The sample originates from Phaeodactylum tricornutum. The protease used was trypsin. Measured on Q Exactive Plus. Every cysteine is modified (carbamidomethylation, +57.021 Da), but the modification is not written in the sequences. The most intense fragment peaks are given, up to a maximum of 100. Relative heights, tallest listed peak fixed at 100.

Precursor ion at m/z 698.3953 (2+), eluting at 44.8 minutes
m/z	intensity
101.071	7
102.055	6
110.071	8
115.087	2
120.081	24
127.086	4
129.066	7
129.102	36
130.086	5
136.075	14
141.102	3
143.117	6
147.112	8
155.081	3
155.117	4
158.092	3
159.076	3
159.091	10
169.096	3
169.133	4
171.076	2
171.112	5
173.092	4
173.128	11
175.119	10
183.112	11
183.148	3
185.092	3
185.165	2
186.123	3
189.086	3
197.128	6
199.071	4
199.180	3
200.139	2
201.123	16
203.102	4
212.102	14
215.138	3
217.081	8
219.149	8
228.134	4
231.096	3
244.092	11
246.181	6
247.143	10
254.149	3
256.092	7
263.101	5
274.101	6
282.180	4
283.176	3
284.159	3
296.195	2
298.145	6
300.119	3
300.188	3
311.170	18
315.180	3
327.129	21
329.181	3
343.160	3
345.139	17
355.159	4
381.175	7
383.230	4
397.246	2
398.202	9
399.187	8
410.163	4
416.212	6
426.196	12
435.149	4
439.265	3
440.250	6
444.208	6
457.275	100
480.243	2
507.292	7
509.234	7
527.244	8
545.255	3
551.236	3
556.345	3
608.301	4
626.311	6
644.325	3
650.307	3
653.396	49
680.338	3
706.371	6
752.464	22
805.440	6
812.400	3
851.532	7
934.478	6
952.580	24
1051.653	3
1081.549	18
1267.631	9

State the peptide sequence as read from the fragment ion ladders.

The precursor at m/z 698.3953, charge 2+, has a neutral mass of 1394.776 Da.

y ions in order from the C-terminus, measured from water plus a proton (19.018):
y1 147.112: +128.094 = K
y2 246.181: +99.069 = V
y4 457.275: +211.094 = a gap that could be N + P
y5 556.345: +99.070 = V
y6 653.396: +97.051 = P
y7 752.464: +99.068 = V
y8 851.532: +99.068 = V
y9 952.580: +101.048 = T
y10 1051.653: +99.073 = V
Taking the last y ion from MH+ leaves 344.13 = an unread stretch

b series (read from the N-terminus; start 1.007, a proton):
b(n) 129.066: +128.059 = a gap that could be Q, or A + G
b(n) 244.092: +115.026 = D
b(n) 345.139: +101.047 = T
b(n) 444.208: +99.069 = V
b(n) 545.255: +101.047 = T
b(n) 644.325: +99.070 = V

Together the steps give {128.059}DTVTVVPV{211.094}VK, with each open stretch written as its mass.

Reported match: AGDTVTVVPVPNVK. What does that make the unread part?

128.059 Da is AG, whose residues add up to 128.059.
211.094 Da is PN, whose residues add up to 211.096.
Its calculated mass is 1394.777 Da, and the precursor gives 1394.776.

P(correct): 99%
Peak identities:
a2 101.071
b2 129.066
y1-H2O 129.102
y1-NH3 130.086
y1 147.112
int VP-CO 169.133
int TV-CO 173.128
int TV-H2O 183.112
int DT-CO 189.086
int VP 197.128
int DT-H2O 199.071
int TV 201.123
int PN 212.102
int DT 217.081
b3 244.092
y2 246.181
int GDT-H2O 256.092
int GDT 274.101
int VTV-H2O 282.180
int VVP 296.195
int VTV 300.188
int VPN 311.170
b4-H2O 327.129
b4 345.139
int TVVP 397.246
a5 416.212
b5-H2O 426.196
y4-H2O 439.265
y4-NH3 440.250
b5 444.208
y4 457.275
int PVPNV 507.292
b6-H2O 527.244
b6 545.255
y5 556.345
b7-H2O 626.311
b7 644.325
y6 653.396
y7 752.464
y8 851.532
y9 952.580
y10 1051.653
Likely interfering peptide: KWFEVTTELSR (2+, m/z 698.37): y1 175.119, b2 315.180, y6 706.371, y7 805.440, y8 934.478, y9 1081.549, y10 1267.631